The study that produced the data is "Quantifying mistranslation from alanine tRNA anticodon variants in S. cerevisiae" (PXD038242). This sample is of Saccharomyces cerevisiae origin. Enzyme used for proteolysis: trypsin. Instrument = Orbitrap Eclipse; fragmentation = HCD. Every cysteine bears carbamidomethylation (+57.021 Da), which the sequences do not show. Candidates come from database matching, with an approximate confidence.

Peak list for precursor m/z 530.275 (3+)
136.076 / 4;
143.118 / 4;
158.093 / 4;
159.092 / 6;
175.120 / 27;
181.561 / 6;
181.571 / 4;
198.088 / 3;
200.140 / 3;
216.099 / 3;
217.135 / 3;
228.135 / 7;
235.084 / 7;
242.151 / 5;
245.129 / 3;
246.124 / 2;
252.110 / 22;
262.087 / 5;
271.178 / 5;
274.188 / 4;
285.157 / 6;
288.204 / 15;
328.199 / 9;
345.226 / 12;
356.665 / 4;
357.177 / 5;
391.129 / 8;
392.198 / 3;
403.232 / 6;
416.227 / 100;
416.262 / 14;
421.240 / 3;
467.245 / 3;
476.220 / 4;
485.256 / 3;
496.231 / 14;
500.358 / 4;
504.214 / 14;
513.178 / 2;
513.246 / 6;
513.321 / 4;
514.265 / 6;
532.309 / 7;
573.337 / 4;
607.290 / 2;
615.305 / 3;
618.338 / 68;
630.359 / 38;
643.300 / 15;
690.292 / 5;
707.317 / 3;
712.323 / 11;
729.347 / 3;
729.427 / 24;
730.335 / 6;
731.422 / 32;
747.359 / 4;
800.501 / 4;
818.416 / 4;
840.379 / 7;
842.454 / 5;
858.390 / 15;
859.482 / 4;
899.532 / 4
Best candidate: NHPFFSQLSWK[Acetyl]R
Assignment confidence: 0.99
Modified residues: acetylation on K11
Monoisotopic mass: 1587.7946 Da
Species: Saccharomyces cerevisiae
Measured neutral mass: 1587.803 Da
Residues the ladder does not order: N1-H2, P3-F4, S9-W10
What each peak is:
ion	m/z
y1	175.120
y2	345.226
y4	618.338
y5	731.422
y6	859.482
b2	252.110
b4	496.231
b5	643.300
b6	730.335
b7	858.390
y1-NH3	158.093
y2-NH3	328.199
y6-NH3	842.454
y6-H2O^2	421.240
b2-NH3	235.084
b6-H2O	712.323
b6-H2O^2	356.665
b7-H2O	840.379
a5	615.305
int(SQ-H2O)	198.088
int(SQ)	216.099
int(PF-CO)	217.135
int(QL)	242.151
int(PF)	245.129
int(PFF)	392.198
int(PFFSQ)	607.290
immonium K(ac)	143.118
immonium W	159.092